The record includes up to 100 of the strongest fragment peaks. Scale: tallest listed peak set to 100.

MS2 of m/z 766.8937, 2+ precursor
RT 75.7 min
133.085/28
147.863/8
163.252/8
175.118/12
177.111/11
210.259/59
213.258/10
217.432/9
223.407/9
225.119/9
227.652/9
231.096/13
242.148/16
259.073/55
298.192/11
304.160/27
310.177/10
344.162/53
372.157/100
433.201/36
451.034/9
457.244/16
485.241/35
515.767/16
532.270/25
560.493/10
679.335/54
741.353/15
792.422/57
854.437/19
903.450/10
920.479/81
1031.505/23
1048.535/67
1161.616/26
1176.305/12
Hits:
1) (-17.03)-QM(+15.99)ILQQLFVEER, probability 99%
Modifications: cyclisation to pyroglutamate on the N-terminus and oxidation on M2; Theoretical neutral mass: 1531.7705 Da; Mass error: +1.6 ppm; Intensity explained: 77%; Neutral mass: 1531.773 Da
Annotated peaks:
175.12,y1
242.15,LQ internal
259.07,b2
304.16,y2
344.16,a3
372.16,b3
433.20,y3
457.24,a4
485.24,b4
515.77,y8-H2O++
532.27,y4
679.34,y5
741.35,b6
792.42,y6
854.44,b7
903.45,y7-NH3
920.48,y7
1031.51,y8-NH3
1048.54,y8
1161.62,y9

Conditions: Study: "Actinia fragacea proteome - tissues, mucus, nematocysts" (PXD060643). Source organism: Actinia fragacea. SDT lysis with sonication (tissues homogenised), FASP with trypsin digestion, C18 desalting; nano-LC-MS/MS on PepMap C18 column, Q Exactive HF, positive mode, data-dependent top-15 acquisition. The sample was digested using trypsin. The measurements were made on Q Exactive HF.